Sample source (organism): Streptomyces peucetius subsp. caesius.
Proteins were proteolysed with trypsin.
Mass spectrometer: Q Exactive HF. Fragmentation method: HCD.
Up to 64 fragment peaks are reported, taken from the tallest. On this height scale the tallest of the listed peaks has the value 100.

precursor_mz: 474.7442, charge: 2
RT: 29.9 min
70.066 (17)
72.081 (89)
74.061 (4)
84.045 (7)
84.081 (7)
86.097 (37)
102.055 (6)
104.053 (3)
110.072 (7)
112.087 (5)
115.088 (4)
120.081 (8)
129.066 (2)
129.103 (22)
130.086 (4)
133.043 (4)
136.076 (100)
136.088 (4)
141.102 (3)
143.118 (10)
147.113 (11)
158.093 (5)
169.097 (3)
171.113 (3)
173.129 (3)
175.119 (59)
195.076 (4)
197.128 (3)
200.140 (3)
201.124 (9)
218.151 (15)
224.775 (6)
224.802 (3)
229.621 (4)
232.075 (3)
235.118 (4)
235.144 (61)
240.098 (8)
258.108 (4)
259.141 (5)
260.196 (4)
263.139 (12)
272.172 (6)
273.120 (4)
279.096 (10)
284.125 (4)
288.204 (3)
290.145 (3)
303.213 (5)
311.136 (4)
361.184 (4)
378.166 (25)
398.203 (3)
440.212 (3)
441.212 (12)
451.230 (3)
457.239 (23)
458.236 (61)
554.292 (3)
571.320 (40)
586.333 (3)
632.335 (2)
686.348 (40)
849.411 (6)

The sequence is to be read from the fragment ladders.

Precursor at m/z 474.7442 and 2+, hence neutral mass 947.474 Da.

y fragments, read from the C-terminus, starting with one water and one proton (19.018):
y1 175.119: +156.101 = R
y2 290.145: +115.026 = D
y3 361.184: +71.039 = A
y4 458.236: +97.052 = P
y5 571.320: +113.084 = L/I
y6 686.348: +115.028 = D
y7 849.411: +163.063 = Y
Taking the last y ion from MH+ leaves 99.07 = V

b series read N-terminus first; origin at a proton (1.007):
b2 263.139: +262.132 = maybe V + Y; order not shown
b3 378.166: +115.027 = D

Peptide: VYDLPADR | calculated mass: 947.471 Da. Caveat: nothing in these steps tells L from I.

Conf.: confident, 99%
Annotation:
  175.119 y1 +R
  290.145 y2 +D
  361.184 y3 +A
  458.236 y4 +P
  229.621 y4++
  571.320 y5 +L
  686.348 y6 +D
  849.411 y7 +Y
  263.139 b2 +VY
  378.166 b3 +D
  158.093 y1-NH3
  273.120 y2-NH3
  441.212 y4-NH3
  554.292 y5-NH3
  235.144 a2
  141.102 int(PA-CO)
  169.097 int(PA)
  279.096 int(YD)
  284.125 int(PAD)
  70.066 immonium P
  72.081 immonium V
  86.097 immonium L/I
  112.087 immonium R-NH3
  136.076 immonium Y